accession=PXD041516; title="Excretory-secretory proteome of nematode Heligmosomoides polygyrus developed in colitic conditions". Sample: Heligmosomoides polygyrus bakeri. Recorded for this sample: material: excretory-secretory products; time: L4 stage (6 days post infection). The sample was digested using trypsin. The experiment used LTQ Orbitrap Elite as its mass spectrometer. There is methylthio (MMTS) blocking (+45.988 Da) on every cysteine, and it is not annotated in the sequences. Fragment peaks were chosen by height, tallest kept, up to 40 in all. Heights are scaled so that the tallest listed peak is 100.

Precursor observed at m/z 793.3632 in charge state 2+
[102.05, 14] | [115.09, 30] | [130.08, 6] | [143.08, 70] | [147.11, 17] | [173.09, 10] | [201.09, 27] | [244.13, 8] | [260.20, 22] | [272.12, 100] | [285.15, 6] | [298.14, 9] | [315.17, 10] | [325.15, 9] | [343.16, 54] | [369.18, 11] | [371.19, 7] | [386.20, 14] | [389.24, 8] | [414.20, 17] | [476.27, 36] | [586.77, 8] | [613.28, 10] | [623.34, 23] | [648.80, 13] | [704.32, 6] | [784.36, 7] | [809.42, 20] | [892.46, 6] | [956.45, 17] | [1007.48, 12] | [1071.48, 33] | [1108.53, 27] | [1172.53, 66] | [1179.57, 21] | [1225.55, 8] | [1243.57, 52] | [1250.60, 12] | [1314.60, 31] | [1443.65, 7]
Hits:
1. AAEAATDM[Oxidation]WFSELK	0.99
PTMs: oxidation on M8
Calculated mass: 1584.7130 Da
Error: -0.7 ppm
Bonds covered: 12 of 13
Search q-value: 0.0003
Identified fragments:
imm E 102.05
a2 115.09
b2 143.08
y1 147.11
int AT 173.09
int AE 201.09
a3 244.13
y2 260.20
b3 272.12
a4 315.17
b4-H2O 325.15
b4 343.16
a5 386.20
y3 389.24
b5 414.20
y4 476.27
y9++ 586.77
y10-H2O++ 613.28
y5 623.34
y11-H2O++ 648.80
prec-H2O++ 784.36
y6 809.42
y7 956.45
y8-CH4SO 1007.48
y8 1071.48
y9-CH4SO 1108.53
y9 1172.53
y10-CH4SO 1179.57
y10-H2O 1225.55
y10 1243.57
y11-CH4SO 1250.60
y11 1314.60
y12 1443.65